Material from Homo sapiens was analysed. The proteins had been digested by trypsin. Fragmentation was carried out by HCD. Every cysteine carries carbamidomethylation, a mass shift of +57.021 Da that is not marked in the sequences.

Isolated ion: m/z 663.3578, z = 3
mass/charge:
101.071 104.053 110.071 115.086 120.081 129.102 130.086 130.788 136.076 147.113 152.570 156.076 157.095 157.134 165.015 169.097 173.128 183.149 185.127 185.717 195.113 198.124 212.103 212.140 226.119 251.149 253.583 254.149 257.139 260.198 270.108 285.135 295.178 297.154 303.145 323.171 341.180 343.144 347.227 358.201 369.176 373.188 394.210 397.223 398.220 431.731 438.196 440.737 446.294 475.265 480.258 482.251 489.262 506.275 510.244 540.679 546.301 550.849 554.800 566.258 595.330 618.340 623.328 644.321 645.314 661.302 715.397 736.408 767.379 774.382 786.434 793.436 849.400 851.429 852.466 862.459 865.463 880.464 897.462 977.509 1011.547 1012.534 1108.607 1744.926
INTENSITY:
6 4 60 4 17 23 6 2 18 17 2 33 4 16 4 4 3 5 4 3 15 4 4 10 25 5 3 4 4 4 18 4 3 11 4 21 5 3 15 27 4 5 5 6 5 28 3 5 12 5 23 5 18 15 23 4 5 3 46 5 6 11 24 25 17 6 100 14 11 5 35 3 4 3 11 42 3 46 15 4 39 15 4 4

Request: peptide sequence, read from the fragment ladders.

With a charge of 3+, the precursor at m/z 663.3578 amounts to 1987.052 Da as a neutral molecule.

Reading from the C-terminal end, the y series starts at water plus a proton (19.018):
y1 147.113: +128.095 = K
y2 260.198: +113.085 = L/I
y3 347.227: +87.029 = S
y4 446.294: +99.067 = V
y6 618.340: +172.046 = maybe D + G; order not shown
y7 715.397: +97.057 = P
y8 786.434: +71.037 = A
y10 1011.547: +225.113 = maybe P + Q; order not shown
y11 1108.607: +97.060 = P
Intact peptide (MH+) less the final y ion: 879.45 = an open gap

b series, N-terminal residue first, counted from a proton (1.007):
b2 226.119: +225.112 = maybe P + Q; order not shown
b3 373.188: +147.069 = F
b4 510.244: +137.056 = H
b5 623.328: +113.084 = L/I
b6 736.408: +113.080 = L/I
b7 793.436: +57.028 = G
b8 880.464: +87.028 = S
b9 977.509: +97.045 = P

Putting the steps together: (225.112 Da)FHLLGSP(225.113 Da)AP(172.046 Da)VSLK. This is not a full sequence. Leu and Ile weigh the same, so both are written L.

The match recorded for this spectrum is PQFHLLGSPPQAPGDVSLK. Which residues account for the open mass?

Gap 225.112 -> PQ (225.111)
Gap 225.113 -> PQ (225.111)
Gap 172.046 -> GD (172.048)
The peptide's calculated mass is 1987.053 Da.

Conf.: 0.99
Fragment ions: 147.11 (y1 +K), 260.20 (y2 +L), 347.23 (y3 +S), 446.29 (y4 +V), 618.34 (y6 +GD), 715.40 (y7 +P), 358.20 (y7(2+)), 786.43 (y8 +A), 1011.55 (y10 +PQ), 506.28 (y10(2+)), 1108.61 (y11 +P), 554.80 (y11(2+)), 226.12 (b2 +PQ), 373.19 (b3 +F), 510.24 (b4 +H), 623.33 (b5 +L), 736.41 (b6 +L), 793.44 (b7 +G), 397.22 (b7(2+)), 880.46 (b8 +S), 440.74 (b8(2+)), 977.51 (b9 +P), 489.26 (b9(2+)), 129.10 (y1-18), 130.09 (y1-17), 897.46 (y9-17), 1744.93 (y17-18), 862.46 (b8-18), 431.73 (b8-18(2+)), 480.26 (b9-18(2+)), 198.12 (a2), 482.25 (a4), 595.33 (a5), 852.47 (a8), 169.10 (int AP), 195.11 (int PP), 251.15 (int HL), 257.14 (int FH-28), 270.11 (int PGD), 285.14 (int FH), 297.15 (int PQA), 323.17 (int PPQ), 369.18 (int PGDV), 394.21 (int PPQA), 398.22 (int FHL), 566.26 (int PQAPGD), 101.07 (Q immonium), 110.07 (H immonium), 120.08 (F immonium)